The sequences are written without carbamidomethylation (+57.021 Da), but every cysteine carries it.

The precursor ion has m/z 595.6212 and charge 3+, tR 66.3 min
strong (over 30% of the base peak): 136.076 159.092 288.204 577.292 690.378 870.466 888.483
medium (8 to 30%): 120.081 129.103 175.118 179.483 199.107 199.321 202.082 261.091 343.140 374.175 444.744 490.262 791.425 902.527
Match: SSWMELYPTISSDIR
Confidence: almost certain
Modifications: none; Monoisotopic mass: 1783.8451 Da; Matched intensity: 83%; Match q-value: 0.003; From protein: Pre-mRNA-processing factor 40 homolog A (PRPF40A, O75400); Protein's organism: Homo sapiens; Termini: one end was not made by the enzyme; Order not fixed by the main ion series: S1-Y7, S12-D13
Fragment matches:
* 136.08 = imm(Y)
* 159.09 = imm(W)
* 175.12 = y_1
* 199.11 = PT internal
* 261.09 = ME internal
* 288.20 = y_2
* 343.14 = b_3-H2O
* 374.18 = MEL internal
* 444.74 = y_8^2
* 490.26 = y_4
* 577.29 = y_5
* 690.38 = y_6
* 791.43 = y_7
* 870.47 = y_8-H2O
* 888.48 = y_8

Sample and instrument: Material from Homo sapiens was analysed. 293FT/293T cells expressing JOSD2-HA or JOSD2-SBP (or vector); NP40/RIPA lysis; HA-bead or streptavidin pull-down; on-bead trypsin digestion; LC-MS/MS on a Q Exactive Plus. Sample details: material: cell lysate affinity pull-down. The peptides result from digestion with trypsin. Measured on Q Exactive Plus (HCD).